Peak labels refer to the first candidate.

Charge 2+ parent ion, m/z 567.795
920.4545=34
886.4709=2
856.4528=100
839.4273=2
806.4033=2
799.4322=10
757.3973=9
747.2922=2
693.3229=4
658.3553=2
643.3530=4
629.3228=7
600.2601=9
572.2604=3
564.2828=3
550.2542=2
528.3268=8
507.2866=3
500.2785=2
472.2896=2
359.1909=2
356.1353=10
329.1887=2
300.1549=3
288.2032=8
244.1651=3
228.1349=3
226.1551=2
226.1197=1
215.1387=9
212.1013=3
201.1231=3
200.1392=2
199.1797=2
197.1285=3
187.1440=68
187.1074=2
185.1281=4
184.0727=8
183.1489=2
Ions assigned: 856.4528 y8-CH4SO; 187.1440 a2; 920.4545 y8; 799.4322 y7-CH4SO; 215.1387 b2; 288.2032 y2; 629.3228 y5-CH4SO; 693.3229 y5; 197.1285 b2-H2O; 300.1549 internal-GLE; 564.2828 y4; 244.1651 a3; 228.1349 internal-LGG; 806.4033 y6
Top hit: TLGGLEM[Oxidation]ELR (0.99)
Elemental formula: C47H83N13O17S
Bonds covered: 5 of 9
Protein's organism: Homo sapiens
Measured neutral mass: 1133.575 Da

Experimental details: Source species: Homo sapiens. Sample details: strain: SupT1; material: Flag immunoprecipitate from cell lysate. Enzymatic digestion was performed using trypsin. MS/MS acquired on Q Exactive. Where isotope peaks gave a fragment's charge, it was converted to its singly charged m/z.